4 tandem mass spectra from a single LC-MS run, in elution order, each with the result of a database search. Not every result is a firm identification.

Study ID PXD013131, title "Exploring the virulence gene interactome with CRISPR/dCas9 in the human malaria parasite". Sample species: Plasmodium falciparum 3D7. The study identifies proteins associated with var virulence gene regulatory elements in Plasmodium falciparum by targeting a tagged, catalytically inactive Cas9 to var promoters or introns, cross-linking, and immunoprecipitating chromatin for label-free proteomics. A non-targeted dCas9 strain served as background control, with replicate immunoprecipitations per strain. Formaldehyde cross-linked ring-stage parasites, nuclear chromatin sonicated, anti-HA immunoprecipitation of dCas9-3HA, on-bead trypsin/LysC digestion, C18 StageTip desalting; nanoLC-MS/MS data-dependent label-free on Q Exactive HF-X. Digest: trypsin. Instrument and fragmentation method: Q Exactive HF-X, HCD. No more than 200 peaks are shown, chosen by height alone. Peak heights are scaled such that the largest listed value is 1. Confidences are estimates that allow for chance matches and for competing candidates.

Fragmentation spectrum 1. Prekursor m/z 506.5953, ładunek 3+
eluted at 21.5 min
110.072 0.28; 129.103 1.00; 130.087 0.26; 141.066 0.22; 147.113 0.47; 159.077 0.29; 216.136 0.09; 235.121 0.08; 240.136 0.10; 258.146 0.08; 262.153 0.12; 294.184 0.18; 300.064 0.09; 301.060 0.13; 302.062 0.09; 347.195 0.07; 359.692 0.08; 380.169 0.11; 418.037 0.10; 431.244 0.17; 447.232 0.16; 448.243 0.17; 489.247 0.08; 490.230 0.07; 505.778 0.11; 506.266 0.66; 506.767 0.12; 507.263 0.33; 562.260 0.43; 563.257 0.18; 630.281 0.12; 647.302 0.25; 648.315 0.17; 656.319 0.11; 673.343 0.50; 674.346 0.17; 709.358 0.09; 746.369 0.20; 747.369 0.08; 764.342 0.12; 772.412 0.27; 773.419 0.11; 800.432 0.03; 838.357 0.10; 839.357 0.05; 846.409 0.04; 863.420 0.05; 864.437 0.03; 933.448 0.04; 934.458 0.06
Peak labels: 147.113 = y(1) +K | 294.184 = y(2) +F | 431.244 = y(3) +H | 673.343 = y(5) +NQ | 772.412 = y(6) +V | 647.302 = b(6) | 746.369 = b(7) +V | 129.103 = y(1)-H2O | 130.087 = y(1)-NH3 | 656.319 = y(5)-NH3 | 630.281 = b(6)-NH3 | 216.136 = SK internal | 240.136 = KE-H2O internal | 258.146 = KE internal | 380.169 = NQH internal | 110.072 = Imm-H | 674.346 = y(5) isotope | 747.369 = b(7) isotope | 773.419 = y(6) isotope
Sequence: TSKESNVVNQHFK
ID confidence: fairly high, 95%
Calculated mass: 1516.7634 Da
Precursor mass error: +0.4 ppm
Intensity explained: 51%
Backbone bonds with an ion: 6 of 12

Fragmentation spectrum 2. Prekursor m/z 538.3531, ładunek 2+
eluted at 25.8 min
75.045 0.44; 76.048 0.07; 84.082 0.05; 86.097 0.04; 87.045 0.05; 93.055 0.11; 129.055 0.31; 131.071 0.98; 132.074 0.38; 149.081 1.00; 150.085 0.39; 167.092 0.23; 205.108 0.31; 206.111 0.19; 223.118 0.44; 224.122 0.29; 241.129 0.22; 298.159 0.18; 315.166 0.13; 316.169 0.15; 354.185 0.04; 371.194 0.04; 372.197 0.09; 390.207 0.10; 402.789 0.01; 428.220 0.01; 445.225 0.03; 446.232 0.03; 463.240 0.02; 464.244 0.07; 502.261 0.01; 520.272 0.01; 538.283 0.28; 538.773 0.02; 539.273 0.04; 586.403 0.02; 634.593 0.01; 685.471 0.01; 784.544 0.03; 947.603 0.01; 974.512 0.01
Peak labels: 586.403 = y(5) | 685.471 = y(6) +V | 784.544 = y(7) +V | 947.603 = y(8) +Y | 84.082 = Imm-K-NH3 | 86.097 = Imm-L/I
Sequence: KYVVLVAKR
ID confidence: medium, 80%

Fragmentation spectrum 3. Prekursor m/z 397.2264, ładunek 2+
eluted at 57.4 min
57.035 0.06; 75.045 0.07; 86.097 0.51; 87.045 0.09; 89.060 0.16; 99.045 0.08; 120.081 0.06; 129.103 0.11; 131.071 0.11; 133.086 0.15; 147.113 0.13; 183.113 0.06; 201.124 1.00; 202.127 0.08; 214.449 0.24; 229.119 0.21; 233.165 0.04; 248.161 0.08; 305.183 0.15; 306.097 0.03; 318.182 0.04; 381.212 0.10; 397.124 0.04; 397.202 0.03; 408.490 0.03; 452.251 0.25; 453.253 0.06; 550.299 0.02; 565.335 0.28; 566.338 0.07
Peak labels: 147.113 = y(1) +K | 248.161 = y(2) +T | 305.183 = y(3) +G | 452.251 = y(4) +F | 565.335 = y(5) +L | 229.119 = b(2) +DL | 129.103 = y(1)-H2O | 201.124 = a(2) | 318.182 = LFG internal | 86.097 = Imm-L/I | 120.081 = Imm-F | 202.127 = a(2) isotope | 453.253 = y(4) isotope | 566.338 = y(5) isotope
Sequence: DLLFGTK
ID confidence: fairly high, 85%
Calculated mass: 792.4382 Da
Precursor mass error: +0.1 ppm
Intensity explained: 70%
Backbone bonds with an ion: 5 of 6

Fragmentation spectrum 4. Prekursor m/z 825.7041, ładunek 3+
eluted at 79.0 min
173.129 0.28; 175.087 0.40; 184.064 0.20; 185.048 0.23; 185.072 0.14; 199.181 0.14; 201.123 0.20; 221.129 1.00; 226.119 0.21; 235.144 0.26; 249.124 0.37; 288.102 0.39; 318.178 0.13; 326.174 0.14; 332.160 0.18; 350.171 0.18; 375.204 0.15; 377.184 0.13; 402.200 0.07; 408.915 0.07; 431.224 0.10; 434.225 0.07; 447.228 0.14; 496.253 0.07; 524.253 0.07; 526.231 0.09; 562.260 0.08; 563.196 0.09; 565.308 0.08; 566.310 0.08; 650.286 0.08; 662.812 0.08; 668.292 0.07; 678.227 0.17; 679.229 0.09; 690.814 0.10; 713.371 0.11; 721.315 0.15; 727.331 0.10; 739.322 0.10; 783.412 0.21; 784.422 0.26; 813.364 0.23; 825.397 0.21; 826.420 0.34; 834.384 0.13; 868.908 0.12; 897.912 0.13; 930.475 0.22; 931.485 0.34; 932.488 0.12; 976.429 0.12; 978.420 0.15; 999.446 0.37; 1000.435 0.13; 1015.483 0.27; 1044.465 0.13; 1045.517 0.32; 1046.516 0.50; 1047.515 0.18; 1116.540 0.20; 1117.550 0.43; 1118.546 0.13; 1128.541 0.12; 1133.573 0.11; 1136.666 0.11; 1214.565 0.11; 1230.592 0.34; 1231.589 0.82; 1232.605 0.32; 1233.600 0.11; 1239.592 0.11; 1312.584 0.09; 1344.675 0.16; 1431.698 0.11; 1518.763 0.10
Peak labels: none
Sequence: unassigned